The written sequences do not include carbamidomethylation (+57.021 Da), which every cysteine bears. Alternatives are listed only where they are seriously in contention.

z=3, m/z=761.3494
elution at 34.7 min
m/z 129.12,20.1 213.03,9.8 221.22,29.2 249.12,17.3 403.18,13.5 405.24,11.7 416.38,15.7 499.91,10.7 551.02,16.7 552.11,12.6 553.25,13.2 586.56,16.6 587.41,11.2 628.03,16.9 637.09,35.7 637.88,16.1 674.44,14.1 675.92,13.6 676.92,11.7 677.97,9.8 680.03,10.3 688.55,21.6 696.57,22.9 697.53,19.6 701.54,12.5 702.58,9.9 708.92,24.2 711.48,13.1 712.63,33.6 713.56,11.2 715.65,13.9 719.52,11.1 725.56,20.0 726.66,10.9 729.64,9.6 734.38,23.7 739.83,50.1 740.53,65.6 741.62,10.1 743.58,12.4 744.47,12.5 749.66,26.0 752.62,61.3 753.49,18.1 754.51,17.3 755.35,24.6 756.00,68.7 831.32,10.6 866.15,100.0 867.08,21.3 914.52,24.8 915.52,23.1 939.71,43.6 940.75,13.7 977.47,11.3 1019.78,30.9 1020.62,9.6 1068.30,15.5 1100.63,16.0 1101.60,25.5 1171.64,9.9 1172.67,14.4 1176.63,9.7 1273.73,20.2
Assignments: 866.15 -> y15++, 939.71 -> y16++, 712.63 -> y18+++ or b18+++, 1019.78 -> y17++, 755.35 -> precursor-H2O+++, 734.38 -> a6+, 696.57 -> y12++, 129.12 -> y1-H2O+, 1068.30 -> y18++ or b18++, 674.44 -> y6+, 405.24 -> b3+, 1176.63 -> y10+
Proposed sequence: M[Oxidation]PCFPIESKEEEDKAEQAK (prob. 90%)
Elemental formula: C96H152N24O36S2
Precursor mass error: +0.9 ppm
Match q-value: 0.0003
From protein: Microtubule-associated protein 2 (Map2, P20357)
Protein's organism: Mus musculus
Residues the ladder does not order: M1-P2, P5-E7, S8-K9, E10-D13, K14-K19

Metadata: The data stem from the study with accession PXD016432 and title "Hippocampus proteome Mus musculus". The sample material stems from Mus musculus. Proteolytic enzyme: trypsin. Instrument: Orbitrap Fusion ETD; fragmentation: HCD. Fragments were measured at unit resolution, so match them within 0.5 m/z.